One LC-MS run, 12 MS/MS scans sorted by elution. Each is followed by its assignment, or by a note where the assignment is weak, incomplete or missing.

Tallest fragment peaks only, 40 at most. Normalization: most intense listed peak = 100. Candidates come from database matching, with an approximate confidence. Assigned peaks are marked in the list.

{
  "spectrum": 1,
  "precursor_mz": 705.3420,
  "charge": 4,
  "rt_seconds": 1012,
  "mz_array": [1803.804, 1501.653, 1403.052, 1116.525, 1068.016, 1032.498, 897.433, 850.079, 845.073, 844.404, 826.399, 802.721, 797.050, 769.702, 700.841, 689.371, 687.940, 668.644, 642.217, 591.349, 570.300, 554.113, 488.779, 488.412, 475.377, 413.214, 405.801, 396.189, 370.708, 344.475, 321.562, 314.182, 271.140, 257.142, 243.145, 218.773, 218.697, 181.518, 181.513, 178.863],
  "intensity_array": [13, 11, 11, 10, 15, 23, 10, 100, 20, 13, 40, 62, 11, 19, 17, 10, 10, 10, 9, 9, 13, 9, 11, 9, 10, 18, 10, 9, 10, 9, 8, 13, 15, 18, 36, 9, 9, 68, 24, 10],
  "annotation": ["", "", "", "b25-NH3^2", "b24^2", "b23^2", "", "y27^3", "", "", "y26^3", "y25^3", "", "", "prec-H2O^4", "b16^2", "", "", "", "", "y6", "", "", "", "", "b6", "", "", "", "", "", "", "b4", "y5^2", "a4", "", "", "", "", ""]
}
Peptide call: GGGVAAPRPGTAAASRPGTSDNDANGPGSPR - 90%

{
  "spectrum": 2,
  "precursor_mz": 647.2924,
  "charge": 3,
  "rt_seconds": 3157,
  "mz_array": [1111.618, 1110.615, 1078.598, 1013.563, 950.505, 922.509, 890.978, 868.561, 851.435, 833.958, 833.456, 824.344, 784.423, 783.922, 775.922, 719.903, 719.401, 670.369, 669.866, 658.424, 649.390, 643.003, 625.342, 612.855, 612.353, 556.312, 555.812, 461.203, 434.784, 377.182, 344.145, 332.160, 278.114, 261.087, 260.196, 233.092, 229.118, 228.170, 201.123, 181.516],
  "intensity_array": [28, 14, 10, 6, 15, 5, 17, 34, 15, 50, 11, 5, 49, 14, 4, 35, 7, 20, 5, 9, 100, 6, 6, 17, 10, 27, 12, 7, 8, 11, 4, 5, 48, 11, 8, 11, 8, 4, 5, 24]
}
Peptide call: unknown

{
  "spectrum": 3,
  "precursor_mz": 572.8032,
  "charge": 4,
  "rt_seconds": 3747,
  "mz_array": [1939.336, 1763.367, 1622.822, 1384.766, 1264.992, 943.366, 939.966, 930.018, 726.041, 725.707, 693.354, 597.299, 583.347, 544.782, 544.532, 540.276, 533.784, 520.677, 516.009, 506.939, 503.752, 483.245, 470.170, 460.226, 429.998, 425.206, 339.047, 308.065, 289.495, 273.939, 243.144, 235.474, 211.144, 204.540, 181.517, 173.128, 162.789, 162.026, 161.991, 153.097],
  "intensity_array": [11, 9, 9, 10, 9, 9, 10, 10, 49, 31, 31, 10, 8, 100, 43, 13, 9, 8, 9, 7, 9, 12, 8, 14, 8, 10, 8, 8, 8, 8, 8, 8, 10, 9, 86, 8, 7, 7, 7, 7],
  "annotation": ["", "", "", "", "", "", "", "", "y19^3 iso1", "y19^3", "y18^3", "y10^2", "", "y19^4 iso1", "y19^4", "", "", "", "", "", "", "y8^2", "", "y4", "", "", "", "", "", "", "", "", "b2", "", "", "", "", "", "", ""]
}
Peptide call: IPSIDDVNKLLDKYDVNGNR - 85%; alternatively anything else - 15%

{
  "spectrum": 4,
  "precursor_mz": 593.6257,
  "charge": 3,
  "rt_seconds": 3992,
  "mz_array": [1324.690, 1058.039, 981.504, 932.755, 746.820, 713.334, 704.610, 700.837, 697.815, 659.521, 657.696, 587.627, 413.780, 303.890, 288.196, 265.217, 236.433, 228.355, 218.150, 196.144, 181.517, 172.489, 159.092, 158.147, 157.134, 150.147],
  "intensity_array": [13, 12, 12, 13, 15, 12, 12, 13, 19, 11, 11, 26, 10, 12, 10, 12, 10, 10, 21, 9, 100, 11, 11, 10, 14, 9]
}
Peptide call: no peptide assigned

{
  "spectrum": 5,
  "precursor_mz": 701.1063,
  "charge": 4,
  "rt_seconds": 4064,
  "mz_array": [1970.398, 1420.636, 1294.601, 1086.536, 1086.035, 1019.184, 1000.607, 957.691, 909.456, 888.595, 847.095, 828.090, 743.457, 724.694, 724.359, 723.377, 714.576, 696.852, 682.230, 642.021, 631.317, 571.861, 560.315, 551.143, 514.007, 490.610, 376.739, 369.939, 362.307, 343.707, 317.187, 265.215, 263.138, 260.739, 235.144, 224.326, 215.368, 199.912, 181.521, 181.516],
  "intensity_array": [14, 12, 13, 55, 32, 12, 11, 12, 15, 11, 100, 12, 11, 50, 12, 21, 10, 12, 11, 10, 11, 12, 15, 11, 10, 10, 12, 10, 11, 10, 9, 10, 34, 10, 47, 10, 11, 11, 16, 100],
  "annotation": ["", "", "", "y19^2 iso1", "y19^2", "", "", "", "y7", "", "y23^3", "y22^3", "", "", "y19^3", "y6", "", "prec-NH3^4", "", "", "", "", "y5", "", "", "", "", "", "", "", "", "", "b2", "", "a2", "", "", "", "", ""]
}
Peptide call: YVGPTIPADRAFYEAGLAWYEAGRK - 90%

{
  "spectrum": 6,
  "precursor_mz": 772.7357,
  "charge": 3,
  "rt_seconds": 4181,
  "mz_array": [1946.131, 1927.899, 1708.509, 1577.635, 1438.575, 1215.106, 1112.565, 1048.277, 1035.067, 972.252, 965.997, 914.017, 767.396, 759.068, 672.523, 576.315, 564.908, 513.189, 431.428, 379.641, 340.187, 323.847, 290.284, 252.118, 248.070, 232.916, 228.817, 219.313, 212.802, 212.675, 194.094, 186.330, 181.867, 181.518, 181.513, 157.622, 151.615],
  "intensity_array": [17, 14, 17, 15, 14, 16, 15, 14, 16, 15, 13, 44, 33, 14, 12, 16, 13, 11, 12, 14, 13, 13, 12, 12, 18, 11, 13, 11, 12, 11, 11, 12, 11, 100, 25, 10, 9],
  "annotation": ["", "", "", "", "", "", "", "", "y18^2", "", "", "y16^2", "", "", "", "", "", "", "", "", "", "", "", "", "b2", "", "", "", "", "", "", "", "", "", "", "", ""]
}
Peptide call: SC(cam)NQPELLKMDDSQIALLLK - 60%; alternatively anything else - 40%

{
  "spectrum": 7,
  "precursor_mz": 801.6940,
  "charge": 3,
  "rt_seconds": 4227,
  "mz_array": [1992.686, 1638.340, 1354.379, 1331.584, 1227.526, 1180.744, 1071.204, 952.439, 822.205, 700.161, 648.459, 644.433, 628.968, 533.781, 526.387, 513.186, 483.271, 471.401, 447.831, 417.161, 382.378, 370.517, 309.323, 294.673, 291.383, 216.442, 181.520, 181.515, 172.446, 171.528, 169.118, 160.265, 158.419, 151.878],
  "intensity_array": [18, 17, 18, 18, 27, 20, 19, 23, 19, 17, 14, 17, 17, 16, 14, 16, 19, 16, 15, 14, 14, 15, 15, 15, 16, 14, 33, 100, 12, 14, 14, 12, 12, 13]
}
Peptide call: not identified

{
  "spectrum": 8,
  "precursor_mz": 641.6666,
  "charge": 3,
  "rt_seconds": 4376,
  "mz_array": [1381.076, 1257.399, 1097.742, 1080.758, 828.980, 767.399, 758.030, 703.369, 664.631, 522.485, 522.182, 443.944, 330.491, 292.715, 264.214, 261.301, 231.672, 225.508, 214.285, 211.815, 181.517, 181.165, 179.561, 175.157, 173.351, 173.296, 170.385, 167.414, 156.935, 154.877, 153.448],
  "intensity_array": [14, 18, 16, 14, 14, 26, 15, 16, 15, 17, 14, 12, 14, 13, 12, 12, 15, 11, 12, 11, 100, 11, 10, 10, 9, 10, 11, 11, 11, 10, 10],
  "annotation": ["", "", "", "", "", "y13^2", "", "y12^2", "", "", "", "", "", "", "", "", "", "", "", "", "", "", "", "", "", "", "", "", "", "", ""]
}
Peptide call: EFIQAVEDLDFALREK - 60%; alternatively anything else - 40%

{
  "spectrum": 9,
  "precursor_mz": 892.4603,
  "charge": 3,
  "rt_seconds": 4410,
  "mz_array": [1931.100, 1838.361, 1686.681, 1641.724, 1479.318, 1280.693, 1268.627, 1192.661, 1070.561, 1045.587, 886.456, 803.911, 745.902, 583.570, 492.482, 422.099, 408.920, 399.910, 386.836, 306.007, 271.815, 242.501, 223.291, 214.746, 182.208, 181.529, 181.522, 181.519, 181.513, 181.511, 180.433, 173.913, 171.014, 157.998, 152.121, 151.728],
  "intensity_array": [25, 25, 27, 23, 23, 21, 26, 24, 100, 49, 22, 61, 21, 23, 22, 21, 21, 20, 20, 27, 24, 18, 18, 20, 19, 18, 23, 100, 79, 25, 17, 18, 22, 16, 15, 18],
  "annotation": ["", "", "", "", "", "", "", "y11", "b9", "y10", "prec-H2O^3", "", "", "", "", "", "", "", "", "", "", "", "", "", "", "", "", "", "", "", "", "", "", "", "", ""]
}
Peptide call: IRDWTIDGLPNDSFSIDNGIIVSK - 60%; alternatively anything else - 40%

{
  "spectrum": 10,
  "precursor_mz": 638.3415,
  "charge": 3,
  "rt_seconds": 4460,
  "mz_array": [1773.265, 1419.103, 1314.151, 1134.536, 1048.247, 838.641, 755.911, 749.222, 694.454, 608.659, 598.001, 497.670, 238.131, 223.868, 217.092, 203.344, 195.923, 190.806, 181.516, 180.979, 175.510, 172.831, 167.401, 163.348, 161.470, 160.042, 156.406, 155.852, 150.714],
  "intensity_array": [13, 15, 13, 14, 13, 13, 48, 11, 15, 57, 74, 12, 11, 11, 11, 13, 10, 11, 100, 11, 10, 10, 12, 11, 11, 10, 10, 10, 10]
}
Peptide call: not identified

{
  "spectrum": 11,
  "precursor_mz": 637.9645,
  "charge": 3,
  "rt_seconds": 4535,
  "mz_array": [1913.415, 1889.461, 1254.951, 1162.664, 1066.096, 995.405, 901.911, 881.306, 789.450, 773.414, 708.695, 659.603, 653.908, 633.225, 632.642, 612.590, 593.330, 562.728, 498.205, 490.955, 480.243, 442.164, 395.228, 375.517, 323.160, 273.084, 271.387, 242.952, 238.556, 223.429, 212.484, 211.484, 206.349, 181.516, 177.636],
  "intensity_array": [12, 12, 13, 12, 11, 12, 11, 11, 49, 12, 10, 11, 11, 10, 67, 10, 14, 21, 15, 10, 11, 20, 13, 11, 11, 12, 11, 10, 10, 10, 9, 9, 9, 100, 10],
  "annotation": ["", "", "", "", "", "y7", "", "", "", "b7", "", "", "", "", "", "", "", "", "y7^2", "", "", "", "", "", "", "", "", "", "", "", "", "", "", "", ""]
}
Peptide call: LVGKLDM(ox)GSHEFEM(ox)MR - 20%; alternatively LVGKLDM(ox)GSHEFEMM(ox)R - 15%; alternatively anything else - 65%

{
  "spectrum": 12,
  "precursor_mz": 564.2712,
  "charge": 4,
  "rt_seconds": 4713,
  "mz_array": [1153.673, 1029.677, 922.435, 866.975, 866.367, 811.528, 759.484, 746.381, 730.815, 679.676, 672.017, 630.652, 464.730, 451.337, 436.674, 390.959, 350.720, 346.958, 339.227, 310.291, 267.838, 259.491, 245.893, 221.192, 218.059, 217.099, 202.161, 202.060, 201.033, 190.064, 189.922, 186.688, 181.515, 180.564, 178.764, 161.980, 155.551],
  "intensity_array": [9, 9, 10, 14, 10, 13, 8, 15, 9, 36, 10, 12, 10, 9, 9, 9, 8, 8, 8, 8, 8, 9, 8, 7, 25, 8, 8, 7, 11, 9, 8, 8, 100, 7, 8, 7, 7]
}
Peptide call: no confident match

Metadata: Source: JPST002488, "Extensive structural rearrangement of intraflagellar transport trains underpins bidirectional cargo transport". Taxon: Chlamydomonas reinhardtii. The peptides result from digestion with trypsin. Spectrometer: Orbitrap Eclipse.